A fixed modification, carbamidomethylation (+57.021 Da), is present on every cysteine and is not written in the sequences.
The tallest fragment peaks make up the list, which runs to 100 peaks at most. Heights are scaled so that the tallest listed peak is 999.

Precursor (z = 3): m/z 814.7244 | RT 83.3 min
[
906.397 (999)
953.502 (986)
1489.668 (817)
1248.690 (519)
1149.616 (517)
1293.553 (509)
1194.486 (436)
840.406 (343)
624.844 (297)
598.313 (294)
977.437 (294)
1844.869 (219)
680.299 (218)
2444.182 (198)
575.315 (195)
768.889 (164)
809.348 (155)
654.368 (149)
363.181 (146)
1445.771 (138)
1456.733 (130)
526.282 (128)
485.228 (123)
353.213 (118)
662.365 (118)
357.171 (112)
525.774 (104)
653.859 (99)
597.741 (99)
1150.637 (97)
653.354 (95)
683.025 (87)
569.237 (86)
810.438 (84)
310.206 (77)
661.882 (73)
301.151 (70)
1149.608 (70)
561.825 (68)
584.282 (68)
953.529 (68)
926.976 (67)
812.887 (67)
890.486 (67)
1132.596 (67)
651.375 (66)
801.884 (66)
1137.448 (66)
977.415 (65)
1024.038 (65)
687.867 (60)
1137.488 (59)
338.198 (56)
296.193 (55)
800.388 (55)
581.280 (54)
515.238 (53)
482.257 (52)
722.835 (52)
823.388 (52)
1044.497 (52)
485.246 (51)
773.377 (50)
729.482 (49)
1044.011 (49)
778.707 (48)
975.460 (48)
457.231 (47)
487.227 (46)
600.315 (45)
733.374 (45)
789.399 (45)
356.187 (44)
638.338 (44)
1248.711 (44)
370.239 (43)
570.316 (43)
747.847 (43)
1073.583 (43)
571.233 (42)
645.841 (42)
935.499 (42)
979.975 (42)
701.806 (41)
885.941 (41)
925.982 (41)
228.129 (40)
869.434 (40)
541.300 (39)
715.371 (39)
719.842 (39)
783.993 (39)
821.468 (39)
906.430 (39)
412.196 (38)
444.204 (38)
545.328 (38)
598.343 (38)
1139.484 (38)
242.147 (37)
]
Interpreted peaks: 242.147 -> LQ internal, 296.193 -> PVV internal, 357.171 -> b4, 363.181 -> y3, 485.228 -> b5, 569.237 -> y9^2, 581.280 -> b6-NH3, 584.282 -> PVVGCA internal, 597.741 -> y10^2, 598.313 -> b6, 680.299 -> y5, 801.884 -> y14^2, 809.348 -> y6, 823.388 -> b8-NH3, 840.406 -> b8, 906.397 -> y7, 935.499 -> b9-H2O, 953.502 -> b9, 977.437 -> y8, 1132.596 -> b11-NH3, 1137.488 -> y9, 1149.616 -> b11, 1194.486 -> y10, 1248.690 -> b12, 1293.553 -> y11, 1489.668 -> y13, 1844.869 -> y16
Top hit: DAGLQINQLPVVGCAPEWMSEK [almost certain, 99%]
Precursor error: -8.4 ppm
Bonds covered: 13 of 21
Neutral mass: 2441.151 Da
Residues whose order the peaks leave open: D1-L4, N7-Q8, P10-V11, W18-M19, S20-K22

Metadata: Enzyme: trypsin.